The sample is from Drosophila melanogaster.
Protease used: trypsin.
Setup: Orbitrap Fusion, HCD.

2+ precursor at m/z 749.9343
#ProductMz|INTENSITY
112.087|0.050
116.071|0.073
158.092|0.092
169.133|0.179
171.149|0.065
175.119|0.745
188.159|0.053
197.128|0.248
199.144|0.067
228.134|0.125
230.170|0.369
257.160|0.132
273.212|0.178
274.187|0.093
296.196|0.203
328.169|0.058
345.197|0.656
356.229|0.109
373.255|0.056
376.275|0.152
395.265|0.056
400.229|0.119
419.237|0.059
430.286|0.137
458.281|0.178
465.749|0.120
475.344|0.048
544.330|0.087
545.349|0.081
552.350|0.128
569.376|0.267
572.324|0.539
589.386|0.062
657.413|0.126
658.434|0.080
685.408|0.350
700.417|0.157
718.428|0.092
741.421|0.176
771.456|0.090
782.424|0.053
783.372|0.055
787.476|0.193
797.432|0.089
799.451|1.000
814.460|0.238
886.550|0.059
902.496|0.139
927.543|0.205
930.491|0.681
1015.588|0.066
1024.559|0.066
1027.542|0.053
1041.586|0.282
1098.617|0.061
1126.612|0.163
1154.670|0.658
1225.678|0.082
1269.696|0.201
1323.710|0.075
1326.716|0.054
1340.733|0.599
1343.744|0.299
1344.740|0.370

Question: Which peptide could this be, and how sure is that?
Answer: [TMT6plex]-DLNLNMPVVVR [secure]

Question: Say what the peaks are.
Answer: 175.119 [y1], 274.187 [y2], 373.255 [y3], 569.376 [y5], 700.417 [y6], 814.460 [y7], 927.543 [y8], 1041.586 [y9], 1154.670 [y10], 345.197 [b1], 458.281 [b2], 572.324 [b3], 685.408 [b4], 799.451 [b5], 930.491 [b6], 1027.542 [b7], 1126.612 [b8], 1225.678 [b9], 158.092 [y1-NH3], 257.160 [y2-NH3], 356.229 [y3-NH3], 552.350 [y5-NH3], 797.432 [y7-NH3], 1024.559 [y9-NH3], 782.424 [b5-NH3], 430.286 [a2], 544.330 [a3], 657.413 [a4], 771.456 [a5], 902.496 [a6], 1098.617 [a8], 741.421 [parent-NH3++], 169.133 [internal-PV-CO], 171.149 [internal-VV-CO], 197.128 [internal-PV], 199.144 [internal-VV], 228.134 [internal-LN], 296.196 [internal-PVV], 328.169 [internal-MPV], 395.265 [internal-PVVV], 112.087 [R-NH3 immonium], 230.170 [whole tag]